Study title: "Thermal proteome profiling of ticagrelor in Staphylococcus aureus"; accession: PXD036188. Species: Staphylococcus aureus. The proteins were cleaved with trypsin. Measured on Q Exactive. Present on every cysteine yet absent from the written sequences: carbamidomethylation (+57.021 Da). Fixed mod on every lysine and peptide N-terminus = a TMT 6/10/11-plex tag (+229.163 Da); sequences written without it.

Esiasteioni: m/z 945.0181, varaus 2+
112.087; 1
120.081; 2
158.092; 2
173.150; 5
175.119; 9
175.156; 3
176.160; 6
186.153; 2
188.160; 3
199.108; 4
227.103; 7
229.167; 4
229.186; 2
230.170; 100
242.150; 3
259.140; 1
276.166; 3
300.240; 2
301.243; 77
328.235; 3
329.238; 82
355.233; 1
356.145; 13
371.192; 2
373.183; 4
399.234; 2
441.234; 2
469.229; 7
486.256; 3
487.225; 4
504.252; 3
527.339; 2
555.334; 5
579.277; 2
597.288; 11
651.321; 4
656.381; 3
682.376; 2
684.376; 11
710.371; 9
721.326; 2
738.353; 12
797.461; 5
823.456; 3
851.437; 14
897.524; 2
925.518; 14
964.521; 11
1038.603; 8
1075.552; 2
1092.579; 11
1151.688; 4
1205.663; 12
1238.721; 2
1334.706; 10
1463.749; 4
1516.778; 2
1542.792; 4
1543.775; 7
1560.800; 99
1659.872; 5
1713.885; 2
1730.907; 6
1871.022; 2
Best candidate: VPEELQIISFNNTR
Confidence: 0.99
Modified residues: only the fixed ones | Theoretical neutral mass: 1888.0257 Da | Error: -2.2 ppm | Intensity explained: 91% | Cleavages seen: 12 of 13 | Protein: Catabolite control protein A (ccpA, P67655) | Taxon: Staphylococcus aureus | Observed mass: 1888.022 Da
Matched peaks: 112.087: immonium R-NH3 | 120.081: immonium F | 158.092: y1-NH3 | 175.119: y1 | 199.108: internal PE-CO | 227.103: internal PE | 230.170: whole tag | 242.150: internal LQ | 259.140: y2-NH3 | 276.166: y2 | 301.243: a1 | 329.238: b1 | 355.233: internal LQI | 356.145: internal PEE | 371.192: internal ELQ | 373.183: y3-NH3 | 469.229: internal PEEL | 487.225: y4-NH3 | 504.252: y4 | 527.339: a3 | 555.334: b3 | 597.288: internal PEELQ | 651.321: y5 | 656.381: a4 | 684.376: b4 | 710.371: internal PEELQI | 721.326: y6-NH3 | 738.353: y6 | 797.461: b5 | 851.437: y7 | 897.524: a6 | 925.518: b6 | 964.521: y8 | 1038.603: b7 | 1075.552: y9-NH3 | 1092.579: y9 | 1151.688: b8 | 1205.663: y10 | 1238.721: b9 | 1334.706: y11 | 1463.749: y12 | 1542.792: y13-H2O | 1543.775: y13-NH3 | 1560.800: y13